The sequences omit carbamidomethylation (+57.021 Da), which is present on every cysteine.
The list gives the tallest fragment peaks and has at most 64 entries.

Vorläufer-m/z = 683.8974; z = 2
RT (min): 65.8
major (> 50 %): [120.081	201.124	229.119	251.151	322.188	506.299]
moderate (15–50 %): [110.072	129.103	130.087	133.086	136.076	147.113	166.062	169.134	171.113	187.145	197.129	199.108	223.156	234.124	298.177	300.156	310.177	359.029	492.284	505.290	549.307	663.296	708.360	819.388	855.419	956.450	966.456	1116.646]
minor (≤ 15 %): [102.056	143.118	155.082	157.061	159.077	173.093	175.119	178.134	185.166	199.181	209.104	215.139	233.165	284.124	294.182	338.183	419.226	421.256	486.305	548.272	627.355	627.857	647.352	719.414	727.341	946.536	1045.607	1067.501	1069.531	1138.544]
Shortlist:
  LHAVVQGLGPTFK (prob. 99%)
Modified residues: none
Intensity explained: 36%
Bond coverage: 9 of 12
Organism: Homo sapiens
Precursor neutral mass: 1365.780 Da
Peaks accounted for:
110.072  H immonium
120.081  F immonium
129.103  y1-H2O
130.087  y1-NH3
147.113  y1
223.156  a2
251.151  b2
294.182  y2
322.188  b3
421.256  b4
492.284  y4
549.307  y5
627.355  y12++
627.857  y12++ iso1
719.414  y7
946.536  y9
1045.607  y10
1116.646  y11

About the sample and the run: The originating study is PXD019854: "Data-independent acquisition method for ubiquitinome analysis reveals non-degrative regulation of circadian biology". The biological source of the sample is Homo sapiens. Sample details: strain: U2OS; material: cells; treatment: MG132 (proteasome inhibitor); dose: 10 µM; time: 4 h; medium: DMEM with 10% fetal bovine serum; extract: diGly (K-ε-GG) antibody enrichment; fraction: pool P1. Protein digestion was performed with trypsin. Instrument and fragmentation method: Q Exactive, HCD.